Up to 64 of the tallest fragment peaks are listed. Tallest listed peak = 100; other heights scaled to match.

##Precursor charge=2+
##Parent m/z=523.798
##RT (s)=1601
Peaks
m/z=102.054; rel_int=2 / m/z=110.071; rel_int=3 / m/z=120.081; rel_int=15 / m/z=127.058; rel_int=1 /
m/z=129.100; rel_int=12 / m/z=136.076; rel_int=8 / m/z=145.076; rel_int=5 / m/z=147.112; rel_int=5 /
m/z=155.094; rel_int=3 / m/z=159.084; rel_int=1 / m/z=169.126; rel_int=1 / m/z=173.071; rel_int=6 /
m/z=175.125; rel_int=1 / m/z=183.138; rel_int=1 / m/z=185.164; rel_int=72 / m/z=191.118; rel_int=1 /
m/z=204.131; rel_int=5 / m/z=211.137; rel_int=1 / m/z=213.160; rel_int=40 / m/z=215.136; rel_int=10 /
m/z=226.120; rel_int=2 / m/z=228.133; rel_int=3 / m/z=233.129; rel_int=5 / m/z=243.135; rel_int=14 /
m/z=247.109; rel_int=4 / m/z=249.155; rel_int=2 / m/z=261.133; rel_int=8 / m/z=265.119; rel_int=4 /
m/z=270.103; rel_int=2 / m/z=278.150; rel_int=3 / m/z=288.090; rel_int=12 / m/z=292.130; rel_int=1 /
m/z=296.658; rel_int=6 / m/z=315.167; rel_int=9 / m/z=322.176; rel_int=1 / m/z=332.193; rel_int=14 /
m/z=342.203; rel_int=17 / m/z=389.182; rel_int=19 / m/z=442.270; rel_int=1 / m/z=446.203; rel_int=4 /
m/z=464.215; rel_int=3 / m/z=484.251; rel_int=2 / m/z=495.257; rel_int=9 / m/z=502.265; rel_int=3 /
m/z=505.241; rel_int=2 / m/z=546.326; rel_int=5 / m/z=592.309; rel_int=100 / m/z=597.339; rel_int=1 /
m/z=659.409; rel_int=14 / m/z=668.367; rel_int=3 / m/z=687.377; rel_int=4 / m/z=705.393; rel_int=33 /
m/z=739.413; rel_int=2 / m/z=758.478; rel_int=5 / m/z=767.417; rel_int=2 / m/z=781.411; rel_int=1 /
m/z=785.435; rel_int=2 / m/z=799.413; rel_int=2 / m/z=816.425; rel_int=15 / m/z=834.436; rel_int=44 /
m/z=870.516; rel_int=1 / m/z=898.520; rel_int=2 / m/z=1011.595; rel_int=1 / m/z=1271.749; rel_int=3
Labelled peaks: 102.054 is imm(E); 136.076 is imm(Y); 147.112 is y(1); 185.164 is a(2); 213.160 is b(2); 243.135 is int(LE); 292.130 is int(YQ); 296.658 is y(5)²⁺; 315.167 is y(3)-NH3; 332.193 is y(3); 342.203 is b(3); 389.182 is int(PYQ); 446.203 is int(PYQG); 495.257 is y(4); 502.265 is int(LPYQ); 592.309 is y(5); 705.393 is y(6); 816.425 is y(7)-H2O; 834.436 is y(7)
Call: VLELPYQGK (secure, 99%)
Modifications: none | Theoretical neutral mass: 1045.5808 Da | Explained intensity: 71% | Bond coverage: 6 of 8 | Neutral mass: 1045.581 Da

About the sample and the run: Digestion was done with trypsin.